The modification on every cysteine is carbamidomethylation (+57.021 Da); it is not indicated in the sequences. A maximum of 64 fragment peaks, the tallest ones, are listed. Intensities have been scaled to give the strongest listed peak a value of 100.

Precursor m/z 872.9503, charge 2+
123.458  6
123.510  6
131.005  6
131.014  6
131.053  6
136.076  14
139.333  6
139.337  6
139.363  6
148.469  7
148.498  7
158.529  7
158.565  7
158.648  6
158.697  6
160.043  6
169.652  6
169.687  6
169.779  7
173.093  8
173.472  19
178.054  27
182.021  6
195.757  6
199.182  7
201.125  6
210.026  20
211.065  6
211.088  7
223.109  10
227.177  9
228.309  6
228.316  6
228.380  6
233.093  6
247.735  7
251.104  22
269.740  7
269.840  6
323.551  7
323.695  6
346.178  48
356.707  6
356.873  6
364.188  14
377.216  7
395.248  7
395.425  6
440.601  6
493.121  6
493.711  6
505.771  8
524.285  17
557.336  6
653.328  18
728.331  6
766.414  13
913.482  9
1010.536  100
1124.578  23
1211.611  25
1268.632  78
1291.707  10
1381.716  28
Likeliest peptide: YSILGSNPFLEFTTR, near certain
Chemical formula: C81H121N19O24; Precursor error: +1.6 ppm; Intensity explained: 59%; Cleavages seen: 11 of 14; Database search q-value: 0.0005; Species: Kuenenia stuttgartiensis; Precursor neutral mass: 1743.886 Da
Peaks accounted for: {"136.076": "Imm-Y", "199.182": "int(IL-CO)", "201.125": "int(SI)", "223.109": "a2", "227.177": "int(IL)", "233.093": "b2-H2O", "251.104": "b2", "346.178": "b3-H2O", "364.188": "b3", "377.216": "y3", "505.771": "y8^2+", "524.285": "y4", "653.328": "y5", "766.414": "y6", "913.482": "y7", "1010.536": "y8", "1124.578": "y9", "1211.611": "y10", "1268.632": "y11", "1381.716": "y12"}

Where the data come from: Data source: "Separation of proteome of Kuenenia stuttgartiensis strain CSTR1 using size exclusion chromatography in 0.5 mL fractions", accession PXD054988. Taxon: Candidatus Kuenenia stuttgartensis. Experimental condition: run type: fraction series; strain: CSTR1; material: cell extract; extract: size exclusion fraction F17 (0.5 mL); fraction: F17. Proteins were cut into peptides with trypsin. MS instrument: Orbitrap Fusion | fragmentation: HCD.